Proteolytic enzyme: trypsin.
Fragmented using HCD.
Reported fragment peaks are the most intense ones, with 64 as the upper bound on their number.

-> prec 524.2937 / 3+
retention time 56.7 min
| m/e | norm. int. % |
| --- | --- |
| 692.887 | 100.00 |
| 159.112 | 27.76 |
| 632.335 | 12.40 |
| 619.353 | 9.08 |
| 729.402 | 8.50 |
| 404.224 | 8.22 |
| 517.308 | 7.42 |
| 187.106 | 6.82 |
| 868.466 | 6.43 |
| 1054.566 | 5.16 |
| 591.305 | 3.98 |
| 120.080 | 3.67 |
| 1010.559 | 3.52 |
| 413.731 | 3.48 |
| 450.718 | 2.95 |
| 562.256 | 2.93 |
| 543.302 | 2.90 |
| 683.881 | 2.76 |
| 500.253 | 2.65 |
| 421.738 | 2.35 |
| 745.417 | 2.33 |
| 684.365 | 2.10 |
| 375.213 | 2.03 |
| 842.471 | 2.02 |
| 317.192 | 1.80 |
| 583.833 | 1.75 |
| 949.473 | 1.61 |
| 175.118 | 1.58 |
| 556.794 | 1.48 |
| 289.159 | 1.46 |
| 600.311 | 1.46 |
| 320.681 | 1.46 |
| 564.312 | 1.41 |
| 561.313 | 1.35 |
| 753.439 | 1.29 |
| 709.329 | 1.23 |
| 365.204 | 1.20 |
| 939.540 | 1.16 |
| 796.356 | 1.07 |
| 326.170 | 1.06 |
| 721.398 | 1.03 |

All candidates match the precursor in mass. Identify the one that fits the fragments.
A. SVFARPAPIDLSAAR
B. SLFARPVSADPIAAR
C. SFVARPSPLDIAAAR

A; SVFARPAPIDLSAAR.

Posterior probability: 0.99
Fragment ions: immonium F = 120.08 | a2 = 159.11 | y1 = 175.12 | b2 = 187.11 | y3 = 317.19 | b6-H2O++ = 320.68 | internal PID = 326.17 | b7++ = 365.20 | internal FAR = 375.21 | y4 = 404.22 | b8++ = 413.73 | y8++ = 421.74 | y5 = 517.31 | b5-H2O = 543.30 | b5 = 561.31 | y11++ = 583.83 | y12++ = 619.35 | y6 = 632.34 | y13-H2O++ = 683.88 | y13++ = 692.89 | b7 = 729.40 | y7 = 745.42 | y8 = 842.47 | b9 = 939.54 | y10 = 1010.56 | b10 = 1054.57